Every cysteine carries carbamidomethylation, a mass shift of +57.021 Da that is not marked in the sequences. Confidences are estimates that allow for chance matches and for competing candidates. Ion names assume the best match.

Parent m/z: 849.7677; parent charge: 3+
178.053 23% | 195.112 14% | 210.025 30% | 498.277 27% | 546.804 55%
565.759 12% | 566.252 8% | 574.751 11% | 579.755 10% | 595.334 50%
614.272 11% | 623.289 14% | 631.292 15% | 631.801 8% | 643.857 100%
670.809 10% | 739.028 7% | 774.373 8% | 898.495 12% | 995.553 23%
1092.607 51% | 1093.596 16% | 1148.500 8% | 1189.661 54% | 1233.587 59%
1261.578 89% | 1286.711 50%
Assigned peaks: y12²⁺ = 643.857 | b11 = 1261.578 | a11 = 1233.587 | y10²⁺ = 546.804 | y11 = 1189.661 | y10 = 1092.607 | y12 = 1286.711 | y11²⁺ = 595.334 | y9²⁺ = 498.277 | y9 = 995.553 | b11²⁺ = 631.292 | internal PP = 195.112 | y8 = 898.495 | b10²⁺ = 574.751 | b12-H2O²⁺ = 670.809 | b10 = 1148.500
First choice: ARKCEETGESLPPPPPVSELTPR, probable
Modified residues: only the fixed ones
Theoretical neutral mass: 2546.2799 Da
Matched intensity: 81%
Bond coverage: 6 of 22
Order not shown by the fragments: A1-S10, P16-R23

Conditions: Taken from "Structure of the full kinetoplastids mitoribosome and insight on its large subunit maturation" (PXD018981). The study's record names Leishmania tarentolae and Trypanosoma cruzi cruzi. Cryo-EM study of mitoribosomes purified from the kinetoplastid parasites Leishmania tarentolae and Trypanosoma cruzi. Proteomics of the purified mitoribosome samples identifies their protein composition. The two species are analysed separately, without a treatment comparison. For digestion, trypsin was used. The instrument was Q Exactive.